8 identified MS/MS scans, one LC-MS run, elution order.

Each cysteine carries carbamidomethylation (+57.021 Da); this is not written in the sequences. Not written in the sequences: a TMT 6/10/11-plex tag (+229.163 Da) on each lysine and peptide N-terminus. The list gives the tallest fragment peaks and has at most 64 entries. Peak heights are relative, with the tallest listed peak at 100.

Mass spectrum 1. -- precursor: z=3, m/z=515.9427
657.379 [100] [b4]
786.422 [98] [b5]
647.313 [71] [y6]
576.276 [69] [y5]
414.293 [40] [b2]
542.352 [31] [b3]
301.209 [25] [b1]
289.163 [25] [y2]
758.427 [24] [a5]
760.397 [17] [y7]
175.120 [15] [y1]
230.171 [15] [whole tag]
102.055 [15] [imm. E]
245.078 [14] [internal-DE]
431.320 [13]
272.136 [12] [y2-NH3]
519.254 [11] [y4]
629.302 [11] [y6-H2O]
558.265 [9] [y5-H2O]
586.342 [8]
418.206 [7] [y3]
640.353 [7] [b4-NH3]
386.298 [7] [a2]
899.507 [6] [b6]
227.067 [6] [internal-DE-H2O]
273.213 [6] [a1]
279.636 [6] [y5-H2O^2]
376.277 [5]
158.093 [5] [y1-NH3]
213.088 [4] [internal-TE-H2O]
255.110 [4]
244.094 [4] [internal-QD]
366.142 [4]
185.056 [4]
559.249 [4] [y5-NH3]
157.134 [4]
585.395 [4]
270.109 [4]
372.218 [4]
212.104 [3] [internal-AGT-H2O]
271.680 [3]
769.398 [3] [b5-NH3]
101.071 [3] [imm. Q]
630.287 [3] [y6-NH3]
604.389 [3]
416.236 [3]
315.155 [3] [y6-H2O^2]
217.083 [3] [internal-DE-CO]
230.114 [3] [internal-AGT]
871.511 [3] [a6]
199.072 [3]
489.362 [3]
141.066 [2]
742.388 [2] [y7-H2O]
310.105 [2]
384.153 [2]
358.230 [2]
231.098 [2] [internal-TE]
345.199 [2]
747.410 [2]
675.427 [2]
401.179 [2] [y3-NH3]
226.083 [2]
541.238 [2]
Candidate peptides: {"ALQDELAGTENR": "almost certain"}
Mass error: +4.2 ppm
Explained intensity: 89%
Protein: LemA family protein (Dhaf_0874, B8FX51)
Protein positions: 119-130
Order not shown by the fragments: none

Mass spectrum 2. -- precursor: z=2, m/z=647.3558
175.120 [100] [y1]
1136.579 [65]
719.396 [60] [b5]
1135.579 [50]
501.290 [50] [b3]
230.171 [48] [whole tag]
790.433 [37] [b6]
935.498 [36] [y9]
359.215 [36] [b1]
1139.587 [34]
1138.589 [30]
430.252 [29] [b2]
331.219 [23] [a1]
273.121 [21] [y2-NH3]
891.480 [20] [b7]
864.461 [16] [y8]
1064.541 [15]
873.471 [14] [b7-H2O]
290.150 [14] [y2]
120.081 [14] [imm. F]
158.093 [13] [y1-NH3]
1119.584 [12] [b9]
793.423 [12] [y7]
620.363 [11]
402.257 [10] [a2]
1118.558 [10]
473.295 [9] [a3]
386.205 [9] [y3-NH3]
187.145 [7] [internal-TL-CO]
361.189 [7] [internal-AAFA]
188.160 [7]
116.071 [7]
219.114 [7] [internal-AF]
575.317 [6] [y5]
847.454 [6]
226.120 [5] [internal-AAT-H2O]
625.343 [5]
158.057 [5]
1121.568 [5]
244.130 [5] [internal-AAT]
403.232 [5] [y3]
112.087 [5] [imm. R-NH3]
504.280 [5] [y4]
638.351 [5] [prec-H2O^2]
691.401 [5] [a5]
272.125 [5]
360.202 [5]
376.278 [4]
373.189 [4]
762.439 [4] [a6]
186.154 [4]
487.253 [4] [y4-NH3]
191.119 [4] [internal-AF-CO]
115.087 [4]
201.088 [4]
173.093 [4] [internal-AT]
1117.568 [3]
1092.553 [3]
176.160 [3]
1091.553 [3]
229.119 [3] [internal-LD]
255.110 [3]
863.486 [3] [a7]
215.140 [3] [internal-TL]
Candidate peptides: {"EAAFAATLDR": "almost certain"}
Mass error: +3.3 ppm
Explained intensity: 69%
Protein: HD superfamily metal-dependent phosphohydrolase (Dhaf_3216, B8G1I3)
Protein positions: 130-139
Order not shown by the fragments: F4-A5

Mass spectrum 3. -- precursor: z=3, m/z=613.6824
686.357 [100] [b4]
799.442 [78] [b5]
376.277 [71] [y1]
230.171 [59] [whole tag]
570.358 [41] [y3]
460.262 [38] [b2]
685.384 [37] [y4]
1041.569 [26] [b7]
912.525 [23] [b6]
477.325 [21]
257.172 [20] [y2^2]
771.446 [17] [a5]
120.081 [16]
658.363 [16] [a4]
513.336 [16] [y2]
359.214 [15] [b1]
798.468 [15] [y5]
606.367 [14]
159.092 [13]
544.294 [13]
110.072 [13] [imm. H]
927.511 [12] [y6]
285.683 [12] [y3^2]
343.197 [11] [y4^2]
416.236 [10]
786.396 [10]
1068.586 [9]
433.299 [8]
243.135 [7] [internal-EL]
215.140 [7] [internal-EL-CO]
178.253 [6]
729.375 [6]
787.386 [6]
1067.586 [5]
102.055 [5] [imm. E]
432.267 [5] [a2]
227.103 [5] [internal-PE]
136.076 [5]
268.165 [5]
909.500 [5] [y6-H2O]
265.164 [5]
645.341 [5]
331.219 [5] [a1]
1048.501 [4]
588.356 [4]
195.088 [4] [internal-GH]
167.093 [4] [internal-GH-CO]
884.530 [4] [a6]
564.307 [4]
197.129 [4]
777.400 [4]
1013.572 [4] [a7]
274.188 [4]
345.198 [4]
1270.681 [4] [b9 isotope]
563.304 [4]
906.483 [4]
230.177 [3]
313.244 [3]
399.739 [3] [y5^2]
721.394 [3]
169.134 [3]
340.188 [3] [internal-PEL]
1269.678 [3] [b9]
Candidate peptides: {"ETPELLEIDGHK": "almost certain"}
Mass error: +3.4 ppm
Explained intensity: 77%
Protein: Oligopeptide/dipeptide ABC transporter, ATPase subunit (Dhaf_0456, B8G200)
Protein positions: 300-311
Order not shown by the fragments: P3-E4

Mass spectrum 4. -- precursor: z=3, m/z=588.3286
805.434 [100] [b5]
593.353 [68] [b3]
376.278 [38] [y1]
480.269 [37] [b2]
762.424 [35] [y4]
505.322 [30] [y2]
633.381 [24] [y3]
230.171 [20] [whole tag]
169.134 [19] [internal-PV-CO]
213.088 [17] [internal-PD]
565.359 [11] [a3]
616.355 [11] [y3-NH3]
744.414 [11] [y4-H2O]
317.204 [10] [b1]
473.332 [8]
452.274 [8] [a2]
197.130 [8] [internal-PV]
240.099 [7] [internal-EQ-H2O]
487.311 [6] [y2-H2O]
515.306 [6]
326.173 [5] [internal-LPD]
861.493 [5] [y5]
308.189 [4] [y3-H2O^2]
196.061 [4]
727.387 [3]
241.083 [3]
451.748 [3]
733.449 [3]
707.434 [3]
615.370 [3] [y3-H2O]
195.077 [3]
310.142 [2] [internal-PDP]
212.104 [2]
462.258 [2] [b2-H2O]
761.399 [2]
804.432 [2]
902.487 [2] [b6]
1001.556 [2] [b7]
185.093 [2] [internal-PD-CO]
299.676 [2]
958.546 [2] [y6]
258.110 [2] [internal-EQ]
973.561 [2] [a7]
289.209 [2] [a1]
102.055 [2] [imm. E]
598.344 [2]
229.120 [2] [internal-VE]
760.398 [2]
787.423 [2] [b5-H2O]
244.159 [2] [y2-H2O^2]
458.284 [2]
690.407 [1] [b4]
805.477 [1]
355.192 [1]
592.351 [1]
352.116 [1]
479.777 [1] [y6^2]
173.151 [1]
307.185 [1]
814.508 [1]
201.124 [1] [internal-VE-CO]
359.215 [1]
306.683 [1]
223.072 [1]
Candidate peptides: {"SYLPDPVEQEK": "almost certain"}
Mass error: +4.8 ppm
Explained intensity: 89%
Protein: Nitroreductase (Dhaf_0372, B8G1R6)
Protein positions: 15-25
Order not shown by the fragments: none

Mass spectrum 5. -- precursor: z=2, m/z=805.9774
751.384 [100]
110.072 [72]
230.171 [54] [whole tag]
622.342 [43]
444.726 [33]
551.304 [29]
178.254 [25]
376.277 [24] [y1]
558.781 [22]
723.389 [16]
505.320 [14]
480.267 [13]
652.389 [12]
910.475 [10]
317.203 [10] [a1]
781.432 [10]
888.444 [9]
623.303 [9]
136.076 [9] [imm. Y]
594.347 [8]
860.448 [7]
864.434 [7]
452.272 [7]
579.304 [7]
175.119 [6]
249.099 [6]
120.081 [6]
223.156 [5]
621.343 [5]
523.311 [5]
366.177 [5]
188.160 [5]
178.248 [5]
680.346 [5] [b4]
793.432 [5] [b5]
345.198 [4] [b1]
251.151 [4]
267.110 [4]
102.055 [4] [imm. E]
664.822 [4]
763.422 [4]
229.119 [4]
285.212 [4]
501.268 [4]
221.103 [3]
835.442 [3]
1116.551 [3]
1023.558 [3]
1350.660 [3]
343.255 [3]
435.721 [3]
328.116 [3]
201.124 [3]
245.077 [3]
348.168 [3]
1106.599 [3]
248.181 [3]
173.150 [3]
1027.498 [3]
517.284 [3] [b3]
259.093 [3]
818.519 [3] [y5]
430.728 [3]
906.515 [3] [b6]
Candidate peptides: {"DTAYLIVETK": "highly likely", "DTAYLIVTEK": "less likely"}
Mass error: +4.3 ppm
Explained intensity: 17%
Protein: Prokaryotic membrane lipoprotein lipid attachment site profile (Dhaf_0501, B8FU19)
Protein positions: 271-280
Order not shown by the fragments: T2-A3, V7-T9

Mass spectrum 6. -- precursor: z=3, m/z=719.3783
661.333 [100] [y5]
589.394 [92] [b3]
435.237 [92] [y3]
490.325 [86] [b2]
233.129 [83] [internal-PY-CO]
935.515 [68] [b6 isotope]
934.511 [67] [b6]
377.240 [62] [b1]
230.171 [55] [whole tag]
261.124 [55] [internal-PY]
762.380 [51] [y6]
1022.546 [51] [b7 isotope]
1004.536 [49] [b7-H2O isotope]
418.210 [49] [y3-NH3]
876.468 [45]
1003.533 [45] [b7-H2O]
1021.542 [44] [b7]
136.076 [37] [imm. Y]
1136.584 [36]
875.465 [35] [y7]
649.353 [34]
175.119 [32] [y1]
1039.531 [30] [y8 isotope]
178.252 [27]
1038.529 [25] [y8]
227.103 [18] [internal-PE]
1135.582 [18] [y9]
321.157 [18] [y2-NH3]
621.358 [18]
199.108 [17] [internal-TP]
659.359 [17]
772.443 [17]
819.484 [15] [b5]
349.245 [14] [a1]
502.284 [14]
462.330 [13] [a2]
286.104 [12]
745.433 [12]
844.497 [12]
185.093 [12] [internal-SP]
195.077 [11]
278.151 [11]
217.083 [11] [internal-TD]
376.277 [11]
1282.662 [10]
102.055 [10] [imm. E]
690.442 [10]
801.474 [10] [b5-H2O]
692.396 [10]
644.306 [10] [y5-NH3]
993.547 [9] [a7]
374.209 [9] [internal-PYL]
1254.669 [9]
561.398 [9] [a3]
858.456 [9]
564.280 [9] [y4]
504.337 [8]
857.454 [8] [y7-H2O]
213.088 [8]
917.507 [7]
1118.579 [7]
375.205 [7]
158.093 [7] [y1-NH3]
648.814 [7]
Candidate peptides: {"FLVETDSPYLTPEPYR": "almost certain"}
Mass error: +4.2 ppm
Explained intensity: 79%
Protein: Hydrolase, TatD family (Dhaf_0068, B8FY32)
Protein positions: 197-212
Order not shown by the fragments: E4-T5, P14-Y15

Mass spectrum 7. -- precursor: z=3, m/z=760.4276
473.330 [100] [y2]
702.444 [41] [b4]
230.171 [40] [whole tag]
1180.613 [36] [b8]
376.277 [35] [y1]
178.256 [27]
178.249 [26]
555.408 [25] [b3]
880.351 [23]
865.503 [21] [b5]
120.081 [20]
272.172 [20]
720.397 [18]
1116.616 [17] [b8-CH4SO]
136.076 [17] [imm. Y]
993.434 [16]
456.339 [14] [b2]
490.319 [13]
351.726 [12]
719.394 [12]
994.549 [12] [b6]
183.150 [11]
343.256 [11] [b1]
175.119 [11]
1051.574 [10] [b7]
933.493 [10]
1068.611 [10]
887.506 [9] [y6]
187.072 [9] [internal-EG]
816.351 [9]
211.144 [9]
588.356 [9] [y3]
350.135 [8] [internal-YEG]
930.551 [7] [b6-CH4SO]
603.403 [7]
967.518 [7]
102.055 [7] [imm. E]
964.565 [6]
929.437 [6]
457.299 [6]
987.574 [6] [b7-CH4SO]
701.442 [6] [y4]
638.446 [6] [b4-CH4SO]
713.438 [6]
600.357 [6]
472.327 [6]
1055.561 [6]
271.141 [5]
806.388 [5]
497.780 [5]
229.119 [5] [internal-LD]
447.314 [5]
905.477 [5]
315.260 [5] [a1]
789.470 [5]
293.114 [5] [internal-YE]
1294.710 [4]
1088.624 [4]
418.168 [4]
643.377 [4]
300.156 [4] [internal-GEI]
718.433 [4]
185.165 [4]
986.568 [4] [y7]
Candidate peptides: {"ILVM(ox)YEGEIVGELDPK": "almost certain"}
Mass error: +3.2 ppm
Explained intensity: 57%
Protein: ABC transporter related (Dhaf_2258, B8FSS8)
Protein positions: 474-489
Order not shown by the fragments: G11-E12

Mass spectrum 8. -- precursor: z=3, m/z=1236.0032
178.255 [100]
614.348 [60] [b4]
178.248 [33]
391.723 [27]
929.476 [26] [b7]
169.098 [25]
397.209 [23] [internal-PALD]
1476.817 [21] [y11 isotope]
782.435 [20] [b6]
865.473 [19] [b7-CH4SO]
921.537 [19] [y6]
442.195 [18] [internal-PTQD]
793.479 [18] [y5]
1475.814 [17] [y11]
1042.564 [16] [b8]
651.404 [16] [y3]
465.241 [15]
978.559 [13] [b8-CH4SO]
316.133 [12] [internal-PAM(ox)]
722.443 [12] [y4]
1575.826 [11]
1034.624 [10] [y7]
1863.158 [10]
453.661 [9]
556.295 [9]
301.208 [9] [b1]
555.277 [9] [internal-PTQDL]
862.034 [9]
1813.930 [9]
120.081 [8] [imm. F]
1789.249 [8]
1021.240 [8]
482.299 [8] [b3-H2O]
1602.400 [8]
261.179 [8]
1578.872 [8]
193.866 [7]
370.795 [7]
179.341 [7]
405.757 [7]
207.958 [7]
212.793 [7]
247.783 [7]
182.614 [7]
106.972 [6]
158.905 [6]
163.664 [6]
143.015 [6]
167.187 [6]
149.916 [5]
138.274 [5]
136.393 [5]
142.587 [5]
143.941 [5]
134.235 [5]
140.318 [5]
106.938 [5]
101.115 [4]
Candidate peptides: {"AAQNPAM(ox)ISFAGGLPALDLFPTQDLQAAFQK": "highly likely"}
Mass error: +6.4 ppm
Explained intensity: 45%
Protein: Putative transcriptional regulator, GntR family (Dhaf_3288, B8G2F6)
Protein positions: 21-51
Order not shown by the fragments: A2-N4, P5-A6, S9-F20, P21-D24, F29-K31

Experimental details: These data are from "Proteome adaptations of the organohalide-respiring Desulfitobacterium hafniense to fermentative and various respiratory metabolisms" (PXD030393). This one is from Desulfitobacterium hafniense DCB-2. Sample details: strain: DCB-2; material: cells; extract: OFF-Gel peptide fraction; fraction: 01. Proteins were digested with trypsin. Instrument: Orbitrap Fusion Lumos (fragmentation by HCD).